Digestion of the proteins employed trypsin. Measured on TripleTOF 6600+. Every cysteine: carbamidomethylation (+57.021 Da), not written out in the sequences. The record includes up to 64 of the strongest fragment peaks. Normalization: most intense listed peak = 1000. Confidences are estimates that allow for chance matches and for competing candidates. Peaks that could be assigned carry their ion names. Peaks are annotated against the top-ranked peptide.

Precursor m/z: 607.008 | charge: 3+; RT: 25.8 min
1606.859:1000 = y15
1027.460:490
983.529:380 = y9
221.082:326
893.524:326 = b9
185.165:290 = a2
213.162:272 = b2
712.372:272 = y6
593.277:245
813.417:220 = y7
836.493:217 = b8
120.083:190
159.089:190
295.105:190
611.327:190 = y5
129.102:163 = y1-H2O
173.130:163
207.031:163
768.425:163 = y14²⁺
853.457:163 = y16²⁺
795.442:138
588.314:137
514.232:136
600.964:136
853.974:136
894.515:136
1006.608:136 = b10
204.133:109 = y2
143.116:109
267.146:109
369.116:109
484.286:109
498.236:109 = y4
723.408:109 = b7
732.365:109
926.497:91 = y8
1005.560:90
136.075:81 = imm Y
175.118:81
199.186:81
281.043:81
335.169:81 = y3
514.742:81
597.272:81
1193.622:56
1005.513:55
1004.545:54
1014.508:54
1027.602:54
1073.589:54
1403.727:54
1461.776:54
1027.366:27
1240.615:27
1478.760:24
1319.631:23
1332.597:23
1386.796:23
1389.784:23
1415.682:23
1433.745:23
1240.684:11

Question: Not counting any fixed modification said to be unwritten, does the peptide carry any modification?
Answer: Negative.

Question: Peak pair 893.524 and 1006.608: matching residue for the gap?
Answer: Gap 113.084: leucine or isoleucine (L/I), residue mass 113.084.

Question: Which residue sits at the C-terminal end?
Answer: Lysine (K).

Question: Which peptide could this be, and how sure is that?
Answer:
1. IVAARDPIGITTLYMGK (near certain, 99%)

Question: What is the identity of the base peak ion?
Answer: The peak at m/z 1606.859 comes from y15, that is, the last 15 residues (AARDPIGITTLYMGK), charge 1+.